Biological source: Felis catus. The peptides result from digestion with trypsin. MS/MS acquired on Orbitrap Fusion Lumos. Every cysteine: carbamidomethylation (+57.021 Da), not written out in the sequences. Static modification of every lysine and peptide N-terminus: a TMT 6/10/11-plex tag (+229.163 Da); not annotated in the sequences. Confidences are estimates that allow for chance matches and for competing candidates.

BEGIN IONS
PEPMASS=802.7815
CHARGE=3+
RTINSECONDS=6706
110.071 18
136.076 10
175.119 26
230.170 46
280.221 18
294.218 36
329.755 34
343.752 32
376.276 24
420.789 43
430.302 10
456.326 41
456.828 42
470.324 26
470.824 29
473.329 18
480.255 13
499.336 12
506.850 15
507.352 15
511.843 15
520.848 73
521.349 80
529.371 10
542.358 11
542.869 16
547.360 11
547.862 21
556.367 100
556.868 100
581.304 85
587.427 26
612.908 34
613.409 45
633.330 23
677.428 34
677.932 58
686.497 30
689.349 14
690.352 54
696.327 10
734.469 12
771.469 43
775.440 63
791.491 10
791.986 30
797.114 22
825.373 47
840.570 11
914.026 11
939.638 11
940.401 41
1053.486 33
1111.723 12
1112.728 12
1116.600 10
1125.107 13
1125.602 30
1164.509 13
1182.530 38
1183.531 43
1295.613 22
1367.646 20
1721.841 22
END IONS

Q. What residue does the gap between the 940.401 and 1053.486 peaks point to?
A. gap=113.085; residue=leucine or isoleucine (L/I); residue mass=113.084

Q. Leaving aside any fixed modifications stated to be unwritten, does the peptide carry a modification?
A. Nope.

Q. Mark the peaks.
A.
175.12 → y_1 +R
480.26 → y_4 +GTF
581.30 → y_5 +T
696.33 → y_6 +D
825.37 → y_7 +E
940.40 → y_8 +D
1053.49 → y_9 +L
1182.53 → y_10 +E
1295.61 → y_11 +I
587.43 → b_1 +K
294.22 → b_1++
686.50 → b_2 +V
343.75 → b_2++
840.57 → b_4 +PG
420.79 → b_4++
939.64 → b_5 +V
470.32 → b_5++
520.85 → b_6++ +T
1111.72 → b_7 +A
556.37 → b_7++
612.91 → b_8++ +I
677.43 → b_9++ +E
791.49 → b_11++ +LD
1164.51 → y_10-H2O
511.84 → b_6-H2O++
547.36 → b_7-H2O++
230.17 → intact tag
470.82 → b_5++ isotope
521.35 → b_6++ isotope
556.87 → b_7++ isotope
613.41 → b_8++ isotope
1112.73 → b_7 isotope
1183.53 → y_10 isotope

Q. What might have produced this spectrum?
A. KVPGVTAIELDEDTGTFR, near certain, 99%